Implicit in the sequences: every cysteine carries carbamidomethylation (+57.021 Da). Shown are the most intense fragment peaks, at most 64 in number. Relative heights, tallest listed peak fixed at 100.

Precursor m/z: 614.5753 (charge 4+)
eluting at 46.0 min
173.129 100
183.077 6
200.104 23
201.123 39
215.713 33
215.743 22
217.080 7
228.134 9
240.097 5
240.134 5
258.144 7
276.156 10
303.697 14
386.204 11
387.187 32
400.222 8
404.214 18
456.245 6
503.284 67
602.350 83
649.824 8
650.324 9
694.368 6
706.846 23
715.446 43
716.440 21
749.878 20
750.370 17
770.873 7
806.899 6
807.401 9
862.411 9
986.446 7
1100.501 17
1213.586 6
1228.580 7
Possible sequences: {"TVAQIEKERDEAQNQLVVQEK": 0.99}
Molecular formula: C103H175N31O38 | Precursor error: +0.3 ppm | Taxon: Streptococcus mutans | Observed mass: 2454.272 Da | Order not fixed by the main ion series: T1-V2, A3-Q4, I5-E11, A12-Q13, Q15-L16, E20-K21
Peak labels: 173.129: a2, 200.104: int(AQ), 201.123: b2, 228.134: int(VQ), 258.144: y2-H2O, 276.156: y2, 386.204: y3-H2O, 387.187: y3-NH3, 400.222: b4, 404.214: y3, 456.245: int(VVQE), 503.284: y4, 602.350: y5, 650.324: b11²⁺, 749.878: b13²⁺, 806.899: b14²⁺, 807.401: b14²⁺+i, 862.411: b15-NH3²⁺

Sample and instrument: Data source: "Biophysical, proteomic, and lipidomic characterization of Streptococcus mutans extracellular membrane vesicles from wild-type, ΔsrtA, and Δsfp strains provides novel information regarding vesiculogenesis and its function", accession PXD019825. The sample was sourced from Streptococcus mutans serotype C. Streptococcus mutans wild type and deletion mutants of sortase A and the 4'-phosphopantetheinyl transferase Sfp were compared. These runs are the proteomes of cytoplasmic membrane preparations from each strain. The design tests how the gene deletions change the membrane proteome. Bligh and Dyer protein extraction, trypsin/Lys-C digestion, nanoLC on C18 with a 260 min gradient, Q Exactive HF Orbitrap, label-free, data-dependent acquisition. Sample details: material: cytoplasmic membrane; medium: Terleckyj defined medium; genotype: sfp deletion. The proteins had been digested by trypsin. Instrument = Q Exactive HF.